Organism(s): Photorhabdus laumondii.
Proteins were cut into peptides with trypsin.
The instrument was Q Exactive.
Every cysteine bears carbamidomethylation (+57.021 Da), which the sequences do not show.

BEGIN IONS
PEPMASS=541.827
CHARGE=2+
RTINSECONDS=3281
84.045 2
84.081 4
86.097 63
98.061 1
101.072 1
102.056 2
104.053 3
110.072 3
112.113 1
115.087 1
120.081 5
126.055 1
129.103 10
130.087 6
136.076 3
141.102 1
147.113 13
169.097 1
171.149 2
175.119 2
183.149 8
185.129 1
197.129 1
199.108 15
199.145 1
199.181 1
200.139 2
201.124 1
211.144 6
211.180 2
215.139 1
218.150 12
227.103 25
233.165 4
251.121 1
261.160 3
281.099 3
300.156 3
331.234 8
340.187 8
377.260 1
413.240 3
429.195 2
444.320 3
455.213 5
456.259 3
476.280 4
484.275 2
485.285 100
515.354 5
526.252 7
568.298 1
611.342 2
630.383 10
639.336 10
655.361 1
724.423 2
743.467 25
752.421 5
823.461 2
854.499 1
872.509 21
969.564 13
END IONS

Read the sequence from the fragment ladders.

In neutral form, the 2+ precursor at m/z 541.827 has a mass of 1081.639 Da.

y ions in order from the C-terminus, measured from water plus a proton (19.018):
y1 147.113: +128.095 = K
y2 218.150: +71.037 = A
y3 331.234: +113.084 = L/I
y4 444.320: +113.086 = L/I
y5 515.354: +71.034 = A
y6 630.383: +115.029 = D
y7 743.467: +113.084 = L/I
y8 872.509: +129.042 = E
y9 969.564: +97.055 = P
Last y -> MH+ (whole peptide): 113.08 = L/I

b fragments, read from the N-terminus, starting with one proton (1.007):
b2 211.144: +210.137 = a gap consistent with L/I + P
b3 340.187: +129.043 = E
b5 568.298: +228.111 = a gap consistent with D + L/I, or E + V, or M + P
b6 639.336: +71.038 = A
b7 752.421: +113.085 = L/I
What is left from the last b ion to MH+ less water: 312.22 = tentatively R + R

Answer: the peptide is IPELDAILAK, with calculated mass 1081.638 Da. These steps cannot tell L from I.

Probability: 99%
Fragment assignments:
147.113,y1
218.150,y2
331.234,y3
444.320,y4
515.354,y5
630.383,y6
743.467,y7
872.509,y8
969.564,y9
485.285,y9(2+)
211.144,b2
340.187,b3
568.298,b5
639.336,b6
752.421,b7
129.103,y1-H2O
130.087,y1-NH3
200.139,y2-H2O
201.124,y2-NH3
854.499,y8-H2O
476.280,y9-H2O(2+)
183.149,a2
611.342,a6
724.423,a7
185.129,internal AI
199.108,internal PE-CO
227.103,internal PE
300.156,internal LDA
413.240,internal LDAI
429.195,internal ELDA
455.213,internal PELD
526.252,internal PELDA
84.045,imm. E-H2O
84.081,imm. K-NH3
86.097,imm. L/I
102.056,imm. E